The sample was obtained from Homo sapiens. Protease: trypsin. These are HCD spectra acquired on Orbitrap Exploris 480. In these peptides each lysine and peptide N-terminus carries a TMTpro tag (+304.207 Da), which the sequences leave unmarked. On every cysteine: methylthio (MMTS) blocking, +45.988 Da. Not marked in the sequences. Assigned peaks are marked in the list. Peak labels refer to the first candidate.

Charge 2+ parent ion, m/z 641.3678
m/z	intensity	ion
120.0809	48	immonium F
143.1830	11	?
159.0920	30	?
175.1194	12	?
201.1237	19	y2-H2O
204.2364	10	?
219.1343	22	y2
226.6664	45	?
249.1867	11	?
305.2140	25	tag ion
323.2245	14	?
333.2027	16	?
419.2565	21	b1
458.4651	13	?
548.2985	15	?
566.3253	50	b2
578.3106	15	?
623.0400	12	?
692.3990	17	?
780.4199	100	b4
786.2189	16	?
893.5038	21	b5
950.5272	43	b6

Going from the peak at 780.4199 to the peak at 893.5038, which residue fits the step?
With a residue mass of 113.0841, leucine or isoleucine (L/I) matches the gap of 113.0839.

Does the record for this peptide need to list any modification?
Negative.

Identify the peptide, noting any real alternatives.
- NFVDIGIVT	99%